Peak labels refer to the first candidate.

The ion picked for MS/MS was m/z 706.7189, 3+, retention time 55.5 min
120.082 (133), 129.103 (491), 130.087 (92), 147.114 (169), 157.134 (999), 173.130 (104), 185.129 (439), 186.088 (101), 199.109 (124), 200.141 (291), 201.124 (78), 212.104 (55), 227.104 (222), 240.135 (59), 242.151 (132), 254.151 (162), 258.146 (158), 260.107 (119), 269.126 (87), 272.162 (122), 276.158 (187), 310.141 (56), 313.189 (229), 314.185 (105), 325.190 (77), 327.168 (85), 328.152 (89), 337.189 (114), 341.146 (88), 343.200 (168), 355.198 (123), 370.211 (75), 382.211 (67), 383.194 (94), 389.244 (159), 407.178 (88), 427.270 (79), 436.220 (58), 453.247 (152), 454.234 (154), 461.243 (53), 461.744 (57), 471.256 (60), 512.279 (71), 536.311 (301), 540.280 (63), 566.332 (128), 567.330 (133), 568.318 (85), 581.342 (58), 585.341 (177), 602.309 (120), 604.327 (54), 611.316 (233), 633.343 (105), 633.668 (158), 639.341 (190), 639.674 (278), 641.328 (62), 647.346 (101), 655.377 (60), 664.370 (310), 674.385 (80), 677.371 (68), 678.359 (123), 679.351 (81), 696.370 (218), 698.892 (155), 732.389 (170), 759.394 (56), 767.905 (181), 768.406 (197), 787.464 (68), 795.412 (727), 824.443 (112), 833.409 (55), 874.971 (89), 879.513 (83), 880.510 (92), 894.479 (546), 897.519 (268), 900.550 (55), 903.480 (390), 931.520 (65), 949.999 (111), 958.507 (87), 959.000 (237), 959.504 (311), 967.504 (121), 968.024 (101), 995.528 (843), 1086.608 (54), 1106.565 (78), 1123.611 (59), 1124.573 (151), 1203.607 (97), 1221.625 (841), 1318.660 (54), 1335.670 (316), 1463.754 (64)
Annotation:
147.114  y1+
276.158  y2+
389.244  y3+
536.311  y4+
664.370  y5+
795.412  y6+
894.479  y7+
995.528  y8+
1124.573  y9+
1221.625  y10+
611.316  y10++
1335.670  y11+
1463.754  y12+
732.389  y12++
767.905  y13++
824.443  y14++
874.971  y15++
903.480  y16++
967.504  y17++
185.129  b2+
313.189  b3+
370.211  b4+
471.256  b5+
655.377  b7+
897.519  b9+
1123.611  b11+
129.103  y1-H2O+
130.087  y1-NH3+
258.146  y2-H2O+
647.346  y5-NH3+
1106.565  y9-H2O+
1203.607  y10-H2O+
602.309  y10-H2O++
759.394  y13-NH3++
958.507  y17-H2O++
959.000  y17-NH3++
453.247  b5-H2O+
454.234  b5-NH3+
566.332  b6-H2O+
879.513  b9-H2O+
604.327  b12-NH3++
157.134  a2+
173.130  internal TV-CO
186.088  internal QG
199.109  internal PE-CO
200.141  internal AK
201.124  internal TV
212.104  internal NP
227.104  internal PE
242.151  internal LQ
254.151  internal GTI-H2O
260.107  internal MQ
272.162  internal GTI
310.141  internal PET-H2O
314.185  internal AKN
328.152  internal PET
341.146  internal NPE
343.200  internal GTIA
407.178  internal MQF
427.270  internal IAKN
120.082  imm F
768.406  y13++ isotope
880.510  b9-H2O+ isotope
959.504  y17-NH3++ isotope
Candidate peptides: {"ALQGTIAKNPETVMQFLEK": 0.99}
Elemental formula: C94H156N24O29S; Calculated mass: 2117.1191 Da; Error: +7.4 ppm; Share of listed intensity explained: 79%; Bond coverage: 17 of 18; Organism: Homo sapiens; Neutral mass: 2117.135 Da; Order taken from the database: A1-L2

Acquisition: Sample: Homo sapiens. Protease used: trypsin. Fragmentation type: HCD.